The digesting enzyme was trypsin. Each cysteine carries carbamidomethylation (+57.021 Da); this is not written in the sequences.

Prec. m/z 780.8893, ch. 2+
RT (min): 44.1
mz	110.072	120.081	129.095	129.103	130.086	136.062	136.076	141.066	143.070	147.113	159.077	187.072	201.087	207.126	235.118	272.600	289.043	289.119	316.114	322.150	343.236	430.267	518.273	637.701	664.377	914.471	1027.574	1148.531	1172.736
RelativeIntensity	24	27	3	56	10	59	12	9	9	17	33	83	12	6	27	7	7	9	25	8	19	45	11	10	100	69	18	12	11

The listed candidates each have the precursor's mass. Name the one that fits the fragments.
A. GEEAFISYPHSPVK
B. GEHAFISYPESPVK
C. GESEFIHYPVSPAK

Candidate A.

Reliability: confident
Ion assignments:
| m/z | ion |
|---|---|
| 147.113 | y1 |
| 343.236 | y3 |
| 430.267 | y4 |
| 664.377 | y6 |
| 914.471 | y8 |
| 1027.574 | y9 |
| 187.072 | b2 |
| 316.114 | b3 |
| 129.103 | y1-H2O |
| 130.086 | y1-NH3 |
| 159.077 | a2 |
| 201.087 | int EA |
| 207.126 | int PH-CO |
| 235.118 | int PH |
| 322.150 | int PHS |
| 518.273 | int PHSPV |
| 110.072 | Imm-H |
| 120.081 | Imm-F |
| 136.076 | Imm-Y |